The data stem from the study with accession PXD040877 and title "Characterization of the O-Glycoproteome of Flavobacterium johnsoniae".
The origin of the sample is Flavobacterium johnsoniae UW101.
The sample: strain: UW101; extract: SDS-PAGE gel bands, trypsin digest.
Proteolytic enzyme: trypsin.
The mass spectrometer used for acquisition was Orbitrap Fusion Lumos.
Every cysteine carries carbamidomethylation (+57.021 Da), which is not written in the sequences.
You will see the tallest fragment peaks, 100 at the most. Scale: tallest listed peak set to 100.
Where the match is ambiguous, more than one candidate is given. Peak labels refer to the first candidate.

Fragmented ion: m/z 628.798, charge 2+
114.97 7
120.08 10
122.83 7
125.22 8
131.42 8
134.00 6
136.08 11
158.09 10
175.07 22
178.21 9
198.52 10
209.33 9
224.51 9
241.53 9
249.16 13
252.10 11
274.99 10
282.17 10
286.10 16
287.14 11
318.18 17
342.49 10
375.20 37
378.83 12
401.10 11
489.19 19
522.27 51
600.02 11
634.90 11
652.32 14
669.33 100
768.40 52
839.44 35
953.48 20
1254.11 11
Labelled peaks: 318.18 = y4+, 375.20 = y5+ +G, 522.27 = y6+ +F, 669.33 = y7+ +F, 768.40 = y8+ +V, 839.44 = y9+ +A, 953.48 = y10+ +N, 489.19 = b5+, 286.10 = b3-H2O+, 175.07 = a2+, 287.14 = internal TNA, 120.08 = imm. F
Likeliest peptide: DSTNAVFFGGGGK
Conf.: 0.99
Runners-up: -
Modified residues: none
Formula: C55H81N15O19
Calculated monoisotopic mass: 1255.5833 Da
Bonds covered: 7 of 12
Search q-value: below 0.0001
Protein match: Hypothetical lipoprotein (Fjoh_4891, A5FA84)
Residues: 74-86
Neutral mass: 1255.581 Da
Residues the ladder does not order: D1-T3, G10-K13